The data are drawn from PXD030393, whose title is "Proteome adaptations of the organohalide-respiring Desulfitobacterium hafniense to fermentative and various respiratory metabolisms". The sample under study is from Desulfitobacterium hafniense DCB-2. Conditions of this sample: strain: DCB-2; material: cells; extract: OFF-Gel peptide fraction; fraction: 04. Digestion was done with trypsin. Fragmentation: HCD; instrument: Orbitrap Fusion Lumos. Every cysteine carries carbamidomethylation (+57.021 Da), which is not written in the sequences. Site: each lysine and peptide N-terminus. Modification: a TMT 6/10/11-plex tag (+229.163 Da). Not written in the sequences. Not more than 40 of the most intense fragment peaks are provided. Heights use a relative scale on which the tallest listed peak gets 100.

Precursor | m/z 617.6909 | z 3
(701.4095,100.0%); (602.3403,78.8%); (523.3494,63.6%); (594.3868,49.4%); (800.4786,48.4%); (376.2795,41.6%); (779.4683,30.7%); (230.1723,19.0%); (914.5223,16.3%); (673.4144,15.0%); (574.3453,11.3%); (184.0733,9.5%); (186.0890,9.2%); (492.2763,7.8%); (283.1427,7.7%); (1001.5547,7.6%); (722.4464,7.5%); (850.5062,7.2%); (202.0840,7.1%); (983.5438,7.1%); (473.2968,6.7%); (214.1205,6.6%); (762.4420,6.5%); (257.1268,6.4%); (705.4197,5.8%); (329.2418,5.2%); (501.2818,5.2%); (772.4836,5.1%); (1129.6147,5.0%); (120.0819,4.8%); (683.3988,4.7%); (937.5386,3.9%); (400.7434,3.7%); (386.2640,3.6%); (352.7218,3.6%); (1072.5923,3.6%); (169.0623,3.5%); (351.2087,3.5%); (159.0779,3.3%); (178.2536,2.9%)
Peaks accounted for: 701.41 b5+; 602.34 b4+; 523.35 y2+; 594.39 y3+; 800.48 b6+; 376.28 y1+; 779.47 y5+; 230.17 intact tag; 914.52 b7+; 673.41 a5+; 574.35 a4+; 184.07 int NS-H2O; 186.09 int GQ; 1001.55 b8+; 722.45 y4+; 850.51 y6+; 202.08 int NS; 983.54 b8-H2O+; 473.30 b3+; 214.12 int VN; 762.44 y5-NH3+; 257.13 int AGQ; 705.42 y4-NH3+; 329.24 b1+; 772.48 a6+; 1129.61 b10+; 120.08 F immonium; 683.40 b5-H2O+; 937.54 y7+; 386.26 b2+; 1072.59 b9+; 159.08 int SA
Putative peptide: VGSEVVNSAGQAFK
Confidence in the match: 99%
Precursor error: +11.1 ppm
Bonds covered: 13 of 13
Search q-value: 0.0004
From protein: Methyl-accepting chemotaxis sensory transducer (Dhaf_1373, B8G2B1)
Location: 470-483
Observed mass: 1850.051 Da